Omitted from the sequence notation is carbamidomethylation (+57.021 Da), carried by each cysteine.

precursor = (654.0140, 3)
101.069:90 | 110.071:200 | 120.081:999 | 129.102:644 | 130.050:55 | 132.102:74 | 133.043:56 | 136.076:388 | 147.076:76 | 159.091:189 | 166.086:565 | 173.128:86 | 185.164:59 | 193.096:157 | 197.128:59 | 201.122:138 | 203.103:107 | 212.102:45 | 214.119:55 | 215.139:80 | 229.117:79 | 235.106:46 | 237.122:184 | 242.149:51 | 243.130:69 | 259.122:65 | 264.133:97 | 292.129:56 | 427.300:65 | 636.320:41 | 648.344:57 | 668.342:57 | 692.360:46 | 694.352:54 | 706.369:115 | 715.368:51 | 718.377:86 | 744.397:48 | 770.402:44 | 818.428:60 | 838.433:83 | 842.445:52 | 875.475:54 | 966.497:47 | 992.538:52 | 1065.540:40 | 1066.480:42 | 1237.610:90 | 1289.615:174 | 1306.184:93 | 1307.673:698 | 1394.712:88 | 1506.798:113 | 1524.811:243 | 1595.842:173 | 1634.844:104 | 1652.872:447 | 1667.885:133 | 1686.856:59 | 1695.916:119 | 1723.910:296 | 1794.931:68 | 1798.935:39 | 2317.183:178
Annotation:
y1 +F 166.086
y2 +A 237.122
b6 668.342
b13²⁺ 706.369
b14 +L 1524.811
b15 +A 1595.842
b16 +G 1652.872
b17 +A 1723.910
b18 +A 1794.931
b12-NH3 1307.673
b13-NH3 1394.712
b14-H2O 1506.798
b16-H2O 1634.844
b16-NH3²⁺ 818.428
a17 1695.916
prec-NH3³⁺ 648.344
int. SL-CO 173.128
int. LT-H2O 197.128
int. SL 201.122
int. LT 215.139
int. FS 235.106
int. LAG 242.149
imm. F 120.081
imm. Y 136.076
Sequences that fit:
* AAFSKYLTARNTSLAGAAF (probable, 90%)
Error: -0.6 ppm | Matched intensity: 58% | Bond coverage: 7 of 18 | Precursor neutral mass: 1959.020 Da

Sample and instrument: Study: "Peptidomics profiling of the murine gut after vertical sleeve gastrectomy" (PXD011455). The sample was taken from Mus musculus. The sample: extract: 80% acetonitrile supernatant, HLB solid phase extraction, reduced and alkylated peptides. Digestion enzyme: none used. Run on Q Exactive.